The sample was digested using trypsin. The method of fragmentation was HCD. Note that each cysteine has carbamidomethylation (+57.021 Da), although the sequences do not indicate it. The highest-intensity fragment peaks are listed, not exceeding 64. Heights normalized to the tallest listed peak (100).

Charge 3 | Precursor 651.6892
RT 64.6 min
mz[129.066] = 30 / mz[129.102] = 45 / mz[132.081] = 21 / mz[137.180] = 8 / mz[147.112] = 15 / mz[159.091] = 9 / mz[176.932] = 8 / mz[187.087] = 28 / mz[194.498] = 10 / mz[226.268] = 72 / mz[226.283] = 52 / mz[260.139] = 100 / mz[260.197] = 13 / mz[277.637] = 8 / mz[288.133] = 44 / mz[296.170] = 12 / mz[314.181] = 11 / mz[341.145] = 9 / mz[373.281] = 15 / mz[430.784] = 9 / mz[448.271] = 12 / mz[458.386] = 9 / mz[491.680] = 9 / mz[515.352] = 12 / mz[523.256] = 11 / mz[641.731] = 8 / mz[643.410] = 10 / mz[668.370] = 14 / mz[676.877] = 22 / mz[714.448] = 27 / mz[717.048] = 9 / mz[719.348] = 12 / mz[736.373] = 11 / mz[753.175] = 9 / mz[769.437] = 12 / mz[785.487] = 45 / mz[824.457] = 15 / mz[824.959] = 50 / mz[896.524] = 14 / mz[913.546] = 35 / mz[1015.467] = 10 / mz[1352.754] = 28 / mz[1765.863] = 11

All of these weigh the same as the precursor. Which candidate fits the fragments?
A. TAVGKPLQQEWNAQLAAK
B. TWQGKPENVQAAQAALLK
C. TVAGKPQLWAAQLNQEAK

Candidate B.

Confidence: 0.99
Interpreted peaks:
147.11,y1 +K
260.20,y2 +L
373.28,y3 +L
515.35,y5 +AA
643.41,y6 +Q
714.45,y7 +A
785.49,y8 +A
913.55,y9 +Q
1352.75,y13
676.88,y13^2
769.44,y15^2 +GK
288.13,b2 +TW
129.10,y1-H2O
896.52,y9-NH3
668.37,y13-NH3^2
824.46,y16-H2O^2
824.96,y16-NH3^2
260.14,a2
314.18,internal-QGK
341.15,internal-PEN
159.09,imm. W